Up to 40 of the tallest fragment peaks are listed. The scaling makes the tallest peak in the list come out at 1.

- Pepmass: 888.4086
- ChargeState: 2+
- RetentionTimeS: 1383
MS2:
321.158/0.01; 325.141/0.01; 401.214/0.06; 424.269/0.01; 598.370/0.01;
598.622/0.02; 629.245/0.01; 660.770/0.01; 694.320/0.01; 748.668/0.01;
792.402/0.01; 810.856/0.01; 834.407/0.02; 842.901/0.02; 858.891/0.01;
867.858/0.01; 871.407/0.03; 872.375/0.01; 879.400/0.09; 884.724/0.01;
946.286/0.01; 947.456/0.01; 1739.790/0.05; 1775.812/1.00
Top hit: EALRPFC(+57.02)DDRDPER
Estimated probability: 0.60
Peak identities: [(401.214, "y3"), (879.400, "parent-H2O 2+"), (1775.812, "parent")]

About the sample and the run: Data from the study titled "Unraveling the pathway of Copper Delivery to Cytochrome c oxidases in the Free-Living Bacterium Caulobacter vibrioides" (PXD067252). The specimen is from Caulobacter vibrioides NA1000. Proteins were digested with trypsin. Spectrometer: timsTOF Pro.